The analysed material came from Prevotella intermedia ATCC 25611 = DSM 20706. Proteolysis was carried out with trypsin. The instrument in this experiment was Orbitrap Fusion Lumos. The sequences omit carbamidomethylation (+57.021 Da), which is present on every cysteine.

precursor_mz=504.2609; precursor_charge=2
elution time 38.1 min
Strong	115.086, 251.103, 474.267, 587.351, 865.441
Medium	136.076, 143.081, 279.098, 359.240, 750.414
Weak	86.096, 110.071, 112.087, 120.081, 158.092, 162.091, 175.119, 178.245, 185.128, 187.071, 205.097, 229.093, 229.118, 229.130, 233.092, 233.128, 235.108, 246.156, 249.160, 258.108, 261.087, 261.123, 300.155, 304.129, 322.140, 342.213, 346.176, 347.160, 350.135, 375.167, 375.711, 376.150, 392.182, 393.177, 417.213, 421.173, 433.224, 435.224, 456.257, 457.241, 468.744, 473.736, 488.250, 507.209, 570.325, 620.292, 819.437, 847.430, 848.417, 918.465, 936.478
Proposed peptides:
- AAN[Deamidated]YLDLAR (firm)
Mods: deamidation on N3
Elemental formula: C44H70N12O15
Mass error: -1.1 ppm
Bonds covered: 8 of 8
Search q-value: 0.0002
Neutral mass: 1006.507 Da
Ion assignments: 587.351 -> y5, 865.441 -> y7, 115.086 -> a2, 251.103 -> internal N[Deamidated]Y-CO, 474.267 -> y4, 143.081 -> b2, 359.240 -> y3, 750.414 -> y6, 136.076 -> imm(Y), 279.098 -> internal N[Deamidated]Y, 175.119 -> y1, 393.177 -> a4, 848.417 -> y7-NH3, 936.478 -> y8, 246.156 -> y2, 350.135 -> internal AN[Deamidated]Y, 86.096 -> imm(L/I), 187.071 -> internal AN[Deamidated], 847.430 -> y7-H2O, 392.182 -> internal N[Deamidated]YL, 507.209 -> internal N[Deamidated]YLD, 229.130 -> y2-NH3, 258.108 -> b3, 457.241 -> y4-NH3, 229.118 -> internal LD, 342.213 -> y3-NH3, 918.465 -> y8-H2O, 433.224 -> y7²⁺, 570.325 -> y5-NH3, 421.173 -> b4, 158.092 -> y1-NH3, 468.744 -> y8²⁺, 112.087 -> imm(R-NH3), 300.155 -> internal DLA, 456.257 -> y4-H2O, 375.711 -> y6²⁺, 185.128 -> internal LA